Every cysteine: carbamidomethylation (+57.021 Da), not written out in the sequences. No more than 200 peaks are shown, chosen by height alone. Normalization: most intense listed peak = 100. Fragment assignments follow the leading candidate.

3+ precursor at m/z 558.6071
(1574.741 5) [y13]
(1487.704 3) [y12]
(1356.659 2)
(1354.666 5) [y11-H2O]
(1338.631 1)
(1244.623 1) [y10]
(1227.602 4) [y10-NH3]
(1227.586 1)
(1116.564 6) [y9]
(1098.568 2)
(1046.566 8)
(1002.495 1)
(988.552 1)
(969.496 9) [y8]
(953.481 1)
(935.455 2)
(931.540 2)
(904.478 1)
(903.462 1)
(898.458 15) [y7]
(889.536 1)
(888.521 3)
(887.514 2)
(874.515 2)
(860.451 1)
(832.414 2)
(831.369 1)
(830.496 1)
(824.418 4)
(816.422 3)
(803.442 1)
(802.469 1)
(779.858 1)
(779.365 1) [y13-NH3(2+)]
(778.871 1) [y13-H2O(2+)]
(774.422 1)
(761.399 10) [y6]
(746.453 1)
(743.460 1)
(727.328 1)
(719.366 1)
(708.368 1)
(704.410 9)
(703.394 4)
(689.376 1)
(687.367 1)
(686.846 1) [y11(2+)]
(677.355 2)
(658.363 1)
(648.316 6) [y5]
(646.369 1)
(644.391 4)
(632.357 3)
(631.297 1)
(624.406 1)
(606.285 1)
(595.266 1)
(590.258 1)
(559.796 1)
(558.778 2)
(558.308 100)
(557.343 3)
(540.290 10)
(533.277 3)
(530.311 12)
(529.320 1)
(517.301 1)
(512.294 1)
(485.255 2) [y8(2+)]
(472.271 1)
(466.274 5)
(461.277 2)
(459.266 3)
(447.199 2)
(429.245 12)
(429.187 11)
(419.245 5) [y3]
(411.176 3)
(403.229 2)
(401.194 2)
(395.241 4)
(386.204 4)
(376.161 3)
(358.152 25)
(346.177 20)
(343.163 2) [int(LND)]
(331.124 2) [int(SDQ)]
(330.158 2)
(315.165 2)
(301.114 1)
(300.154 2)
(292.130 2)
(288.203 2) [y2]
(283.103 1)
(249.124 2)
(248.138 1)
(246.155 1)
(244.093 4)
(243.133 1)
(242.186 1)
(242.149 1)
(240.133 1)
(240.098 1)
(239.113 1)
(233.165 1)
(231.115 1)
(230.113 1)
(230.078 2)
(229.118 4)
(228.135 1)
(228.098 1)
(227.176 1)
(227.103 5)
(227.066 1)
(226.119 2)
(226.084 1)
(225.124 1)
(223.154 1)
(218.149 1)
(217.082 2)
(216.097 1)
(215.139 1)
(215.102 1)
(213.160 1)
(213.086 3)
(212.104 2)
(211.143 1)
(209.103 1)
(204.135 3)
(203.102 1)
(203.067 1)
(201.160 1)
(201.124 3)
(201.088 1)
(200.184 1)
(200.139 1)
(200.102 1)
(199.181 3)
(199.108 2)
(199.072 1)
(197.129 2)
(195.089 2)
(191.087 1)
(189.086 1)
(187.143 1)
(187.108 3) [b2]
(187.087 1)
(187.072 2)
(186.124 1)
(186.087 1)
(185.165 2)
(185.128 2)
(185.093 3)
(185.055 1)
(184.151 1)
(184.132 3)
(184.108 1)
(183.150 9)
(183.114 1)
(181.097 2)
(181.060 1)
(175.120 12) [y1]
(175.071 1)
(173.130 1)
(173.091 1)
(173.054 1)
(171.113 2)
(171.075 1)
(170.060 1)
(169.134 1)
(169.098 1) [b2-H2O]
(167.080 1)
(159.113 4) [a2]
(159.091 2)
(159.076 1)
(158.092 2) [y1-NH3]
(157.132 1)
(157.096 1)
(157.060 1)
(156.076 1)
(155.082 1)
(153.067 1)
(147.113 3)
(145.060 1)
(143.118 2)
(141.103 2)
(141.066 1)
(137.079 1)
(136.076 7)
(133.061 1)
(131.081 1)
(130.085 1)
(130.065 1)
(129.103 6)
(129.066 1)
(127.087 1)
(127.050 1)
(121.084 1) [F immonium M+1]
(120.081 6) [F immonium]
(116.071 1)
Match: VSDQQFAHLNDMLR
Probability correct: 0.99
Calculated mass: 1672.7991 Da | Precursor error: +0.2 ppm | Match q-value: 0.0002 | Species: Streptomyces rimosus | Neutral mass: 1672.799 Da

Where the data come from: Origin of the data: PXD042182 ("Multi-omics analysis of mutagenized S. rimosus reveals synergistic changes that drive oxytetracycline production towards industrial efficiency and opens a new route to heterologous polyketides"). Sample organism: Streptomyces rimosus subsp. rimosus. Conditions of this sample: material: cells. For digestion, trypsin was used. Instrument of acquisition: Q Exactive HF. Peaks come from MaxQuant's processed lists, in which most multiply charged fragments are given as 1+.